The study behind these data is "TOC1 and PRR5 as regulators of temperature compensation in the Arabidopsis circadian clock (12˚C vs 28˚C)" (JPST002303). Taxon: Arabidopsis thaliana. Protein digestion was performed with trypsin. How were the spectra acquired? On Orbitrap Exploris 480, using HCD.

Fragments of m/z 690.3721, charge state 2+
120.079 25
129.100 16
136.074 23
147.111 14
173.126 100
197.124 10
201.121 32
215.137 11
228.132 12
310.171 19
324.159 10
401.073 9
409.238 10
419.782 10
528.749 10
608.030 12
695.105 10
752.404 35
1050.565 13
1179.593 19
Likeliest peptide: SLEGQITEIVYK
Confidence: very high
Next best: none
Mods: none; Chemical formula: C62H102N14O21; Theoretical neutral mass: 1378.7344 Da; Precursor mass error: -3.4 ppm; Order taken from the database: S1-L2, G4-I6, T7-I9
Marked peaks:
mz,ion
129.100,y1-18
136.074,immonium Y
147.111,y1
173.126,a2
197.124,int(IT-18)
201.121,b2
215.137,int(IT)
310.171,y2
409.238,y3
752.404,y6
1050.565,y9
1179.593,y10